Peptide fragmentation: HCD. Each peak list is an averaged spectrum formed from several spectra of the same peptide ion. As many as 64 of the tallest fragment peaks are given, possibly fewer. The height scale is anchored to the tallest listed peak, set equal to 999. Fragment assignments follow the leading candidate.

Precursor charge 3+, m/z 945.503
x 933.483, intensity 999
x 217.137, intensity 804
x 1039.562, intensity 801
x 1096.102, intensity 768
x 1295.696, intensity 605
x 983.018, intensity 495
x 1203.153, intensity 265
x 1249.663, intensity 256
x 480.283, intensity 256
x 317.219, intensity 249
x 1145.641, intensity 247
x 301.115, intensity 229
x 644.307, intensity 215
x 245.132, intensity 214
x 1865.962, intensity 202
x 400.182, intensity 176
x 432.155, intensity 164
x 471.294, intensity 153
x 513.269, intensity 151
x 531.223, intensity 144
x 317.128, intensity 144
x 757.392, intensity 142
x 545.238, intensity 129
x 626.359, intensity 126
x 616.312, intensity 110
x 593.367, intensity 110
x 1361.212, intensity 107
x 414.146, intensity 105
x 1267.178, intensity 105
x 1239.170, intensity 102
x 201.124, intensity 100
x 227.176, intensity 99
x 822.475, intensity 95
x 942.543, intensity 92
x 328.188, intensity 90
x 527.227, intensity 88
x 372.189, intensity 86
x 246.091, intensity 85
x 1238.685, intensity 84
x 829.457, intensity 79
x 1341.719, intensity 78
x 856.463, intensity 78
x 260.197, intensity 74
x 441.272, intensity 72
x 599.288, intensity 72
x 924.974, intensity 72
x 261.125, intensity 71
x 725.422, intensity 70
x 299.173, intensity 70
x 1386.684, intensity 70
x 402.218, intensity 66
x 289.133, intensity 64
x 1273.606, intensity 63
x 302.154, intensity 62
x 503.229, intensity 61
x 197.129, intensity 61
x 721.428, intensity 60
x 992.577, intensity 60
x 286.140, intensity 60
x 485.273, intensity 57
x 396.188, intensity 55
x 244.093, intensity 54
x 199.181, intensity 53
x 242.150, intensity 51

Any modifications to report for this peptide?
Yes; carbamidomethylation on C17.

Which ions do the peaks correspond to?
197.129 internal-VP
199.181 internal-IL-CO
217.137 a_2
227.176 internal-IL
242.150 internal-QL
244.093 internal-GAD
245.132 b_2
246.091 internal-MGG
260.197 y_2
286.140 internal-ADV
301.115 internal-GGAD
302.154 b_3
317.128 internal-MGGA
317.219 y_3
328.188 internal-DVI
441.272 internal-DVIL
480.283 y_4
527.227 b_6-H2O
545.238 b_6
593.367 y_5
616.312 a_7
644.307 b_7
721.428 y_6
757.392 b_8
822.475 y_7
924.974 y_16-NH3^2
933.483 y_16^2
983.018 y_17^2
992.577 y_9
1039.562 y_18^2
1096.102 y_19^2
1145.641 y_20^2
1203.153 y_21^2
1249.663 y_11
1267.178 y_23^2
1295.696 y_24^2
1361.212 y_25^2
1865.962 y_16

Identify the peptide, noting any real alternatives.
IMGGADVILVPSRFEPC[Carbamidomethyl]GLTQLYGLK
Est. probability: 99%

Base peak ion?
m/z 933.483 corresponds to y_16^2, i.e. the last 16 residues (PSRFEPCGLTQLYGLK), charge 2+.

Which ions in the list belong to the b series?
b2, b3, b6, b7 and b8.

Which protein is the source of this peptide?
Glycogen synthase (glgA, P0A6U8), residues 363 to 388.

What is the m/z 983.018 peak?
The peak at m/z 983.018 is assigned to y_17^2, which represents the last 17 residues (VPSRFEPCGLTQLYGLK), charge 2+.